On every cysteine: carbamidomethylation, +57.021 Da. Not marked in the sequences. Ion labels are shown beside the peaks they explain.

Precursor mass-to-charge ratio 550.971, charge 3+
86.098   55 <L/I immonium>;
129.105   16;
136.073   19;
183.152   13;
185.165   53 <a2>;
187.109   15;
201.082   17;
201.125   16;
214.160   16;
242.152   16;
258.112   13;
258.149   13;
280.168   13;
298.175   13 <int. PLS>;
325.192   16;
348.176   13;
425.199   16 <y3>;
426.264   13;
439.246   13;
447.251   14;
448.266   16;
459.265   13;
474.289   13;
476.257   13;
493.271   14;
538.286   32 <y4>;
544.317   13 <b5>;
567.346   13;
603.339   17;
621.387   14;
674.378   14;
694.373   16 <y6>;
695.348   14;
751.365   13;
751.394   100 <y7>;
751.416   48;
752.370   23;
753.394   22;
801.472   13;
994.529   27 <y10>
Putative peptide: LVYAPLSGVGGVLYDK, probability 0.90
Modified residues: none | Formula: C78H123N17O22 | Monoisotopic mass: 1649.9029 Da | Explained intensity: 40% | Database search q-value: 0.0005 | Measured neutral mass: 1649.891 Da | Order not fixed by the main ion series: L1-P5, S7-V9, G11-V12, Y14-K16

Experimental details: Organism: Homo sapiens. Sample details: strain: induced pluripotent stem cell line 606A1, passage 46; material: cell lysate. The digest was prepared with trypsin. The mass spectrometer was TripleTOF 5600.